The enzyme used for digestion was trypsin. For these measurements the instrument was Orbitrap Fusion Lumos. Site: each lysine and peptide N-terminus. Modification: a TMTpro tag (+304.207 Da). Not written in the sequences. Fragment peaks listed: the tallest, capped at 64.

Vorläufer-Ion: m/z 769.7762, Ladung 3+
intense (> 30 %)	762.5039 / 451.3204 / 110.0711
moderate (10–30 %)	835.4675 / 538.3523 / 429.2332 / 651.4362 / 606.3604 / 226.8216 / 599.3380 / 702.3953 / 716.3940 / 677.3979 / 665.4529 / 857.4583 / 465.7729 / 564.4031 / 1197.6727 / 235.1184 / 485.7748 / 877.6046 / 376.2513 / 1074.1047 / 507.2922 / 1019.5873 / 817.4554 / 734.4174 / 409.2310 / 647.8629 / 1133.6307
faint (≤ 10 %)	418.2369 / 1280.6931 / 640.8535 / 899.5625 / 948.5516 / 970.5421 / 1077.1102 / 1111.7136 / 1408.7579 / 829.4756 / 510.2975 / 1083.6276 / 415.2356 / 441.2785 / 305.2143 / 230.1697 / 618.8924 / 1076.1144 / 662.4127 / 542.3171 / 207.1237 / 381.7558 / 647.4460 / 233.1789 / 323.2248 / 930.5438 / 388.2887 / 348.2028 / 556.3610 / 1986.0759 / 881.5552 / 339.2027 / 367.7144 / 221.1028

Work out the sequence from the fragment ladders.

For the precursor at m/z 769.7762 in charge state 3+, the neutral mass is 2306.307 Da.

y series, C-terminal residue first, counted from water plus a proton (19.018):
y1 451.3204: +432.3026 = K(+304.21)
y2 564.4031: +113.0827 = L/I
y3 665.4529: +101.0498 = T
y4 762.5039: +97.0510 = P
y5 899.5625: +137.0586 = H
From the last y ion up to MH+: 1407.75 = unidentified residues

b series read N-terminus first; origin at a proton (1.007):
b1 376.2513: +375.2440 = A with the terminal +304.21
b2 507.2922: +131.0409 = M
b3 606.3604: +99.0682 = V
b4 677.3979: +71.0375 = A
b5 734.4174: +57.0195 = G
b6 835.4675: +101.0501 = T
b7 948.5516: +113.0841 = L/I
b8 1019.5873: +71.0357 = A
b9 1133.6307: +114.0434 = N
b10 1280.6931: +147.0624 = F
b11 1408.7579: +128.0648 = Q

The peptide comes out as AMVAGTLANFQHPTLK, calculated mass 2306.307 Da. These steps cannot tell L from I.

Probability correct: 99%
Annotation:
110.0711 imm H
207.1237 int(HP-CO)
235.1184 int(HP)
305.2143 cleaved tag
376.2513 b1
381.7558 y4++
441.2785 y5-H2O++
451.3204 y1
507.2922 b2
564.4031 y2
606.3604 b3
647.4460 y3-H2O
665.4529 y3
677.3979 b4
734.4174 b5
762.5039 y4
817.4554 b6-H2O
835.4675 b6
881.5552 y5-H2O
899.5625 y5
930.5438 b7-H2O
948.5516 b7
1019.5873 b8
1133.6307 b9
1280.6931 b10
1408.7579 b11
Apparently also in the isolation window: WQTHLINPHIILSK [z=3] - y2 538.3523, y3 651.4362, b4 857.4583, y5 877.6046, b5 970.5421, b6 1083.6276, y7 1111.7136, b7 1197.6727